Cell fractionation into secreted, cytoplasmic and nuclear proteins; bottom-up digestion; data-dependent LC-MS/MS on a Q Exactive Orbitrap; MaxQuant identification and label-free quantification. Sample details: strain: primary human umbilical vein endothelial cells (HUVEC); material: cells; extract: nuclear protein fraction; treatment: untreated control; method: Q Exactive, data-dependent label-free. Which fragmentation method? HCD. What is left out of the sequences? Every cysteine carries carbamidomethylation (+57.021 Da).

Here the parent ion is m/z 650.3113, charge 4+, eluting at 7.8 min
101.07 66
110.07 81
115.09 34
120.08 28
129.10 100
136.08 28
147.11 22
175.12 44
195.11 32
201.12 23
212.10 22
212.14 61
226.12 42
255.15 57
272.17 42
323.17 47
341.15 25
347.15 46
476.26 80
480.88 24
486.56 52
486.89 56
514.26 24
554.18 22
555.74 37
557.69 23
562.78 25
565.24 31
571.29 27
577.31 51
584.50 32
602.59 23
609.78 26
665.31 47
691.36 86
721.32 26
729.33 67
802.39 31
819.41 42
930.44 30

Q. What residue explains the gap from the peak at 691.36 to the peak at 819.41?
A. Gap 128.05: glutamine (Q), residue mass 128.06.

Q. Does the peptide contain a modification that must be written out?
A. No modification to report.

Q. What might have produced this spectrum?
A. PDQSHQVTGNHQQPPQQNTGFPR
Conf.: 98%

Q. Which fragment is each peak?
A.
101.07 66 immonium Q
110.07 81 immonium H
115.09 34 none
120.08 28 immonium F
129.10 100 none
136.08 28 none
147.11 22 none
175.12 44 y1
195.11 32 int. PP
201.12 23 int. VT
212.10 22 none
212.14 61 none
226.12 42 int. QP
255.15 57 y2-NH3
272.17 42 y2
323.17 47 int. QPP
341.15 25 b3
347.15 46 b6++
476.26 80 y4
480.88 24 none
486.56 52 b13+++
486.89 56 b13+++ iso1
514.26 24 y9-NH3++
554.18 22 none
555.74 37 none
557.69 23 none
562.78 25 y10-NH3++
565.24 31 b5
571.29 27 y10++
577.31 51 y5
584.50 32 none
602.59 23 none
609.78 26 none
665.31 47 b12++
691.36 86 y6
721.32 26 none
729.33 67 b13++
802.39 31 y7-NH3
819.41 42 y7
930.44 30 y8-NH3